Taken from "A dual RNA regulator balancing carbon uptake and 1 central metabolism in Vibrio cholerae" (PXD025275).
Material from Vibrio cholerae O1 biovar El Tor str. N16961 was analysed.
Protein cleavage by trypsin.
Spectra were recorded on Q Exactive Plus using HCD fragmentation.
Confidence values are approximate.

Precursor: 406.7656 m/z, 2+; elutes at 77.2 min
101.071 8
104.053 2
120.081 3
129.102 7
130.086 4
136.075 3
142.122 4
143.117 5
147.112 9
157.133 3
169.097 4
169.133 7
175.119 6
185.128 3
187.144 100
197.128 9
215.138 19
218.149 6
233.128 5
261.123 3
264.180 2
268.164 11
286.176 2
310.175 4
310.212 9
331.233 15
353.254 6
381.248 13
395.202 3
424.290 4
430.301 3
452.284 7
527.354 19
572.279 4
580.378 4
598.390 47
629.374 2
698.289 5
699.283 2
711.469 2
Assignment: TIAPVLAK (0.99)
PTMs: none; Elemental formula: C38H69N9O10; Calculated mass: 811.5167 Da; Precursor mass error: -0.1 ppm; Bond coverage: 7 of 7; Observed mass: 811.517 Da; Order taken from the database: none
Peak identities: y1 147.112, y2 218.149, y3 331.233, y4 430.301, y5 527.354, y5^2+ 264.180, y6 598.390, y7 711.469, b2 215.138, b3 286.176, y1-H2O 129.102, y1-NH3 130.086, b2-H2O 197.128, b3-H2O 268.164, a2 187.144, internal IA-CO 157.133, internal AP 169.097, internal IA 185.128, internal PVL 310.212, internal IAPV 381.248